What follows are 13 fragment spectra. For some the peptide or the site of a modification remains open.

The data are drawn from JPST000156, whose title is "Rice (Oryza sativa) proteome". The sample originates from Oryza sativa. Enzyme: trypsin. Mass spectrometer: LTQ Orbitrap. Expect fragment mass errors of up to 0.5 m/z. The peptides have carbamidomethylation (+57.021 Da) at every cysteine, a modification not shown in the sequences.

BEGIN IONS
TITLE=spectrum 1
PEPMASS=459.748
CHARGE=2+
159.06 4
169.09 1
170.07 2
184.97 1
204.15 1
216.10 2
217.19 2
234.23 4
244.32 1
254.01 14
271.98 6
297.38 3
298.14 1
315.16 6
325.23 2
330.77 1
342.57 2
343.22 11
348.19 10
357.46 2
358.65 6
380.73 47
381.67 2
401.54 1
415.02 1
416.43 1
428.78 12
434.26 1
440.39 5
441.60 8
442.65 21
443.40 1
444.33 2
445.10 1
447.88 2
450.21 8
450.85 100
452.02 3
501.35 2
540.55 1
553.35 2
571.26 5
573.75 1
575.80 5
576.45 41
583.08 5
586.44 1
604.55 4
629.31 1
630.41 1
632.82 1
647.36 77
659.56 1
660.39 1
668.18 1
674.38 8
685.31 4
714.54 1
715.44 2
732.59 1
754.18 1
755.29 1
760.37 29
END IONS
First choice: GTIADLNSK, high
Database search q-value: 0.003; Measured neutral mass: 917.481 Da
Fragment matches:
b2	159.06
y2	234.23
b3-H2O	254.01
b4	343.22
y3	348.19
y7 2+	380.73
y4-NH3	444.33
parent-H2O 2+	450.85
b6-H2O	553.35
b6	571.26
y5	576.45
y6	647.36
b7	685.31
y7	760.37

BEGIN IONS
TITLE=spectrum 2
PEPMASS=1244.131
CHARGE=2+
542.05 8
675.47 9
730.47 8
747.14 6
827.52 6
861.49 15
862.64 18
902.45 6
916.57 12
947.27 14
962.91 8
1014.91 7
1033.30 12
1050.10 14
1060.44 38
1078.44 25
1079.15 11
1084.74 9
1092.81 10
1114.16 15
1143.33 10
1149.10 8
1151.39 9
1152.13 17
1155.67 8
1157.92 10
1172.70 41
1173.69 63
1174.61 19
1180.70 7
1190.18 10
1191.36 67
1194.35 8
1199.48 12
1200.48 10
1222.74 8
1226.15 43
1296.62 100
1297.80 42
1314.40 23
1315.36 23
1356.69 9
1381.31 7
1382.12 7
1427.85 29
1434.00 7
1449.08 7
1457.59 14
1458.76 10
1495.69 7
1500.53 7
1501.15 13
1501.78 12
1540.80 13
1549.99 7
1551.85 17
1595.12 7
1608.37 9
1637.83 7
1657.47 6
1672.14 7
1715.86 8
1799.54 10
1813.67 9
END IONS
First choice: LSDIEEFILMPNVANLQNVGDR, high
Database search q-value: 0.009; Measured neutral mass: 2486.247 Da
Fragment matches:
y5-H2O	542.05
y15 2+	827.52
b8	947.27
b9	1060.44
b10-H2O	1173.69
b10-H2O M+1	1174.61
b10	1191.36
y11	1199.48
y11 M+1	1200.48
y12	1296.62
y12 M+1	1297.80
y13	1427.85
b13	1501.78
y14	1540.80

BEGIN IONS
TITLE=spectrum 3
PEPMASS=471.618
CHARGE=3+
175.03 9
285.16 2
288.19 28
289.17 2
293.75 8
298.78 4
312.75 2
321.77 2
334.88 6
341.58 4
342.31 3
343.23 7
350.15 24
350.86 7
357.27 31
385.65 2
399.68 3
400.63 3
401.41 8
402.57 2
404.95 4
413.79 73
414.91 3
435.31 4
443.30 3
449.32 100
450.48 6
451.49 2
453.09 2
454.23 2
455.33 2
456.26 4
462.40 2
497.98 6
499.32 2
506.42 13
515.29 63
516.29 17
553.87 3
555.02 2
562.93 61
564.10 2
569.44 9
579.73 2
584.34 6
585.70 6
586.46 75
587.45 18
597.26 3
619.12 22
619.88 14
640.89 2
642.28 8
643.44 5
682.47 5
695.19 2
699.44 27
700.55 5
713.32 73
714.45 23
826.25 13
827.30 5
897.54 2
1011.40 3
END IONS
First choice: TEGLLAKIMAPLR, low; else TEGLLAKIAMPLR, very low
Measured neutral mass: 1411.832 Da
Fragment matches for the leading candidate:
y1	175.03
y2 or b3	288.19
y6 2+	350.86
b7 2+	357.27
b4	401.41
b4 M+1	402.57
b8 2+	413.79
y4	456.26
b10 2+	515.29
y10 2+ or b11 2+	562.93
y5-H2O	569.44
b7	713.32
b7 M+1	714.45
b8	826.25
b8 M+1	827.30

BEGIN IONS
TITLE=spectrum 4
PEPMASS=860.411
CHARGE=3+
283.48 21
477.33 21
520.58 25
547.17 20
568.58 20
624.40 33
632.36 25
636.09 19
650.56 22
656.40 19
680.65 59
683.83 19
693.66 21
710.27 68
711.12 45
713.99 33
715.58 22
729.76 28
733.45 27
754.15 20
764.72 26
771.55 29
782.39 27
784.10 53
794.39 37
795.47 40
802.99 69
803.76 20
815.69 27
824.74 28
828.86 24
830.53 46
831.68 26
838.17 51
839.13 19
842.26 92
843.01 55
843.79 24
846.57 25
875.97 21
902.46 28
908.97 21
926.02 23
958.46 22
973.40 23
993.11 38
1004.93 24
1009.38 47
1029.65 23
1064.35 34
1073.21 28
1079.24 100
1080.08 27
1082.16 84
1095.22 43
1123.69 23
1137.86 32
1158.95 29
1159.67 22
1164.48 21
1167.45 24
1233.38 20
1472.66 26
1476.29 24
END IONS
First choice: not identified
Measured neutral mass: 2578.211 Da

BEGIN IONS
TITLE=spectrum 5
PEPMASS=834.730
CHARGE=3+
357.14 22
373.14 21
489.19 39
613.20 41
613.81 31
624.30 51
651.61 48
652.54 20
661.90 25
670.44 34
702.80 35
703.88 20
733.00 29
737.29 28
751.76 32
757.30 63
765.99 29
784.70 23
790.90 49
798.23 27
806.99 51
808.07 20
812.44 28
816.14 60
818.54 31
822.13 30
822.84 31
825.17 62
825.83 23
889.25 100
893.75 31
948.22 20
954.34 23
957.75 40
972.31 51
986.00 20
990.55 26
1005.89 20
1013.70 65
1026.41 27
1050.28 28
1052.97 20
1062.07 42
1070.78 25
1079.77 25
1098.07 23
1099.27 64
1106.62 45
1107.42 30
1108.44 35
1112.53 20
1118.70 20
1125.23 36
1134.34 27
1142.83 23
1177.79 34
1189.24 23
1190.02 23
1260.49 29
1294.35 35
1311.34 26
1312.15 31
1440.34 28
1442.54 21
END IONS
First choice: none found
Measured neutral mass: 2501.168 Da

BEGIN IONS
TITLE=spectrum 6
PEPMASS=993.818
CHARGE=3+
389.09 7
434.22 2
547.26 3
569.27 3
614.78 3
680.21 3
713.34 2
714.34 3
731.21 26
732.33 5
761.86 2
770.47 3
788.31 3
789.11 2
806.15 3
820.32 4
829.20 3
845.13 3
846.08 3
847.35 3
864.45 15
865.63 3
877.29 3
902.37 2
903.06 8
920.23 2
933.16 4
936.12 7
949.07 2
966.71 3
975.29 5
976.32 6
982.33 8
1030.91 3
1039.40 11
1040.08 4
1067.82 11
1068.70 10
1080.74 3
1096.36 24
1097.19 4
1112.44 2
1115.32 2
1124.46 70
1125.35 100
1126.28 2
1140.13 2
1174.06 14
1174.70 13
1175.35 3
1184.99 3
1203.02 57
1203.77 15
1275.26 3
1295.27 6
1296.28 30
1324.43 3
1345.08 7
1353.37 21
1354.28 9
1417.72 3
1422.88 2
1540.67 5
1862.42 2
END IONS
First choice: no confident match
Measured neutral mass: 2978.432 Da

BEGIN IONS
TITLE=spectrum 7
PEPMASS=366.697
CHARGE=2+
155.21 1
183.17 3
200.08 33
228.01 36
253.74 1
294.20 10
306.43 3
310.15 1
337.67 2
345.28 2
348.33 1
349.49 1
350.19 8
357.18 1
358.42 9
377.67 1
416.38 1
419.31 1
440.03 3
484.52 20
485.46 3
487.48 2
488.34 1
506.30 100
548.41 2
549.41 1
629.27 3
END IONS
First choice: no peptide assigned
Measured neutral mass: 731.379 Da

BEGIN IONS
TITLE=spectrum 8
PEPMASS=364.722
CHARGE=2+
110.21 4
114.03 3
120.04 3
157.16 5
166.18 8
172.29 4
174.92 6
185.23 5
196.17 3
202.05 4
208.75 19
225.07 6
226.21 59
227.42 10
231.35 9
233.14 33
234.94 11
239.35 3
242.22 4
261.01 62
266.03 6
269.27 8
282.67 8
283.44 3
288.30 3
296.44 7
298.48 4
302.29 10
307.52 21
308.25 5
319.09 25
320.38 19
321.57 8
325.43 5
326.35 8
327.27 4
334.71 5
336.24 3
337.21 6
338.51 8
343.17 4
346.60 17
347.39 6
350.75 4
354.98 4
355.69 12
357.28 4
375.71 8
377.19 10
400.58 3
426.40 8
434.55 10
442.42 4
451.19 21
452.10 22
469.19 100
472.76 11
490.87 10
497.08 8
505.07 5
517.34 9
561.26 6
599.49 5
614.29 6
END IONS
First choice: none found
Measured neutral mass: 727.429 Da

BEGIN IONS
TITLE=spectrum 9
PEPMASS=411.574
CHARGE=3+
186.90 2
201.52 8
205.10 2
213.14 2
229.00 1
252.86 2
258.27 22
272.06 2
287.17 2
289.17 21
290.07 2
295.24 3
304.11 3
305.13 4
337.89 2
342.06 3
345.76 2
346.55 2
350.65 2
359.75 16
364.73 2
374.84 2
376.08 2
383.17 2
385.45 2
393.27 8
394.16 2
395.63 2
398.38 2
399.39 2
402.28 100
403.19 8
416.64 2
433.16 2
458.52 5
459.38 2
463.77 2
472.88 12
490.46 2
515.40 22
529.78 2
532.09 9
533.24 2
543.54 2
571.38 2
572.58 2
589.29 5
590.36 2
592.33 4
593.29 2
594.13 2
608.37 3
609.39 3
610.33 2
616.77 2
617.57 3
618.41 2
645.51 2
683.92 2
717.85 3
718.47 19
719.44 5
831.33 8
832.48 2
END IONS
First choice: FREVGEIINR, very high
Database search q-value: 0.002; Measured neutral mass: 1231.700 Da
Fragment matches:
y4 2+	258.27
y2	289.17
b5 2+	295.24
b2	304.11
b6 2+	359.75
y3	402.28
y3 M+1	403.19
b8 2+	472.88
y4	515.40
b9 2+	529.78
b4	532.09
b4 M+1	533.24
b5	589.29
b5 M+1	590.36
b6	718.47
b6 M+1	719.44
b7	831.33
b7 M+1	832.48

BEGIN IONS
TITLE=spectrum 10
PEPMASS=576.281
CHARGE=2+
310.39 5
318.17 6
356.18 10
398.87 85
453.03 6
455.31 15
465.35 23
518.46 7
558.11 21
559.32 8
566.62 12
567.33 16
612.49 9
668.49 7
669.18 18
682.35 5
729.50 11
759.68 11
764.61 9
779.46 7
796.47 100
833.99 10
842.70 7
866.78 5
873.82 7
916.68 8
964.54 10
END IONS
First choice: (pyro)-QMLPSFFNGK, high
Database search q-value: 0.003; Source protein: SWI/SNF complex subunit SWI3D (OsJ_12391, B9FB90); Measured neutral mass: 1150.547 Da
Fragment matches:
y3	318.17
b3	356.18
y7 2+	398.87
b4	453.03
y8 2+	455.31
y4	465.35
parent-H2O 2+	567.33
y5	612.49
b6-H2O	669.18
y6-NH3	682.35
y7-NH3	779.46
y7	796.47

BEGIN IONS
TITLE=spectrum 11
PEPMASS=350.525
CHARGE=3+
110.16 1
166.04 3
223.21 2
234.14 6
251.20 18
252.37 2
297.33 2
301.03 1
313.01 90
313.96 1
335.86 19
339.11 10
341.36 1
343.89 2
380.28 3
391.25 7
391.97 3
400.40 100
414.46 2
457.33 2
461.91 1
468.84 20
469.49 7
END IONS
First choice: IHEGRPNAR, high
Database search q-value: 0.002; Measured neutral mass: 1048.553 Da
Fragment matches:
b2	251.20
y8 3+	313.01
y6 2+	335.86
b3	380.28
y7-H2O 2+	391.25
y7 2+	400.40
y4	457.33
y8 2+	468.84

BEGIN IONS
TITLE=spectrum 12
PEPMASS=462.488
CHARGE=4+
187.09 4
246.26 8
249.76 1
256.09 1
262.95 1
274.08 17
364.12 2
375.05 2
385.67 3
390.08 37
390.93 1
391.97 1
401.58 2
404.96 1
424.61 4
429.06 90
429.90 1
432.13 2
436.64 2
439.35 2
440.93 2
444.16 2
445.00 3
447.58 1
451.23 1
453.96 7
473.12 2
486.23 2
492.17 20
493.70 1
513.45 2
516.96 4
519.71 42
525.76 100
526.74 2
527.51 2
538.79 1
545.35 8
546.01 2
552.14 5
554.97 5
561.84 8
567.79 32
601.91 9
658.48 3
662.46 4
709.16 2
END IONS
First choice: not identified
Measured neutral mass: 1845.923 Da

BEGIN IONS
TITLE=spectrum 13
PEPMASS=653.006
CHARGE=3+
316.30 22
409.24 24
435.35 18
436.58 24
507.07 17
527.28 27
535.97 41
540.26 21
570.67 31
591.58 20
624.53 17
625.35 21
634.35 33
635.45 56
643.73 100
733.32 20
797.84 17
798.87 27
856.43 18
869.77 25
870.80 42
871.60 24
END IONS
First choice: no peptide assigned
Measured neutral mass: 1955.996 Da